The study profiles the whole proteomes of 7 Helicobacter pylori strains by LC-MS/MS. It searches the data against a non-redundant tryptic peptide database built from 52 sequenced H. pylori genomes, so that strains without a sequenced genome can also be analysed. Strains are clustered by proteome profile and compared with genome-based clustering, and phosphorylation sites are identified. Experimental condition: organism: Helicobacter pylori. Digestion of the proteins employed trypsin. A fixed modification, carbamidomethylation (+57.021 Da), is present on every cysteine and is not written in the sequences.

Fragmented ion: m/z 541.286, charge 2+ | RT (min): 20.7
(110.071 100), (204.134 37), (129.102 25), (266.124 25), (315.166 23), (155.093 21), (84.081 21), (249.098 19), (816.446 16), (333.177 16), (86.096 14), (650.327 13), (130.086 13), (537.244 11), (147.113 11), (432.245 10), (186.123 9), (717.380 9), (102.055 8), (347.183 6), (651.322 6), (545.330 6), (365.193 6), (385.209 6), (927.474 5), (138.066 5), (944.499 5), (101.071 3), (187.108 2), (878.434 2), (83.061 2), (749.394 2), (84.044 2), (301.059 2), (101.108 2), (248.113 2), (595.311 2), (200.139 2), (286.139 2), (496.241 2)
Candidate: HQVGDIVEGK
Estimated probability: 99%
Modifications: none
Chemical formula: C46H76N14O16
Calculated mass: 1080.5564 Da
Matched intensity: 91%
Measured neutral mass: 1080.557 Da
Residues the ladder does not order: G4-D5
Fragment ions:
(110.071 100) <Imm-H>, (204.134 37) <y2>, (129.102 25) <y1-H2O>, (266.124 25) <b2>, (315.166 23) <y3-H2O>, (155.093 21) <?>, (84.081 21) <Imm-K-NH3>, (249.098 19) <b2-NH3>, (816.446 16) <y8>, (333.177 16) <y3>, (86.096 14) <Imm-L/I>, (650.327 13) <b6>, (130.086 13) <y1-NH3>, (537.244 11) <b5>, (147.113 11) <y1>, (432.245 10) <y4>, (186.123 9) <y2-H2O>, (717.380 9) <y7>, (102.055 8) <Imm-E>, (347.183 6) <b3-H2O>, (651.322 6) <?>, (545.330 6) <y5>, (365.193 6) <b3>, (385.209 6) <VGDI internal>, (927.474 5) <y9-NH3>, (138.066 5) <?>, (944.499 5) <y9>, (101.071 3) <Imm-Q>, (187.108 2) <y2-NH3>, (878.434 2) <b8>, (83.061 2) <?>, (749.394 2) <b7>, (84.044 2) <Imm-E-H2O>, (301.059 2) <?>, (101.108 2) <Imm-K>, (248.113 2) <b2-H2O>, (595.311 2) <?>, (200.139 2) <?>, (286.139 2) <GDI internal>, (496.241 2) <?>